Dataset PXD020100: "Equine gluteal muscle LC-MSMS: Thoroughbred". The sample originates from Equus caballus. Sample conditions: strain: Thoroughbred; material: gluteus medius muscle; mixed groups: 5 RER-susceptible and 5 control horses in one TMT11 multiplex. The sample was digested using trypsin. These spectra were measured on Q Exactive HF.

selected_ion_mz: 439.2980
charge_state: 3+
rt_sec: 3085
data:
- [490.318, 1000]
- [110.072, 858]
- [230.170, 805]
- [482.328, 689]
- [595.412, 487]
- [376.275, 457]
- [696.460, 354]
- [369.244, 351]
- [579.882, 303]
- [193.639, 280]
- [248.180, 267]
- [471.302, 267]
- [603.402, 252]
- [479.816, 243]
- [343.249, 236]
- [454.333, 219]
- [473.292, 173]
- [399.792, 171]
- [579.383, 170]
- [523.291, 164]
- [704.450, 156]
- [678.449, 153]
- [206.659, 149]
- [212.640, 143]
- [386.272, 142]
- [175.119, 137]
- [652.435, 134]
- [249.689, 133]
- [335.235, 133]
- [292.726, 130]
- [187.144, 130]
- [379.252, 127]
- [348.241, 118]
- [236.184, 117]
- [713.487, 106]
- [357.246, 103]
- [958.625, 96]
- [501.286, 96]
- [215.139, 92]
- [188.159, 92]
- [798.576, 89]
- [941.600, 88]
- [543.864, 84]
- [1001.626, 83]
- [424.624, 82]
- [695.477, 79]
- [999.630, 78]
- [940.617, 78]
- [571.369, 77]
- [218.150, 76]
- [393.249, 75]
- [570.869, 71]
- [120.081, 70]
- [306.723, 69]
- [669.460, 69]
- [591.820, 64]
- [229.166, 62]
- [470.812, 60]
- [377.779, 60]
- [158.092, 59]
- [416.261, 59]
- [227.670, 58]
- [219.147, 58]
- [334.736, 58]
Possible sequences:
1. [+229.1629]-RILTINK[+229.1629]	secure, 99%
Modifications: a TMT 6/10/11-plex tag on the N-terminus and a TMT 6/10/11-plex tag on K7
Calculated mass: 1314.8753 Da
Error: -2.4 ppm
Bonds covered: 5 of 6
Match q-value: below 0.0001
Protein match: Myosin-binding protein C, fast-type (MYBPC2, A0A3Q2KR66)
Position in protein: 380-386
Organism: Equus caballus
Precursor neutral mass: 1314.872 Da
Order not shown by the fragments: none
Ions assigned:
193.639,b1^2+
230.170,tag ion
306.723,b3^2+
348.241,b4-18^2+
357.246,b4^2+
376.275,y1
386.272,b1
470.812,b6^2+
473.292,y2-17
482.328,b2-17
490.318,y2
595.412,b3-17
603.402,y3
695.477,b4-18
696.460,b4-17
704.450,y4
713.487,b4
940.617,b6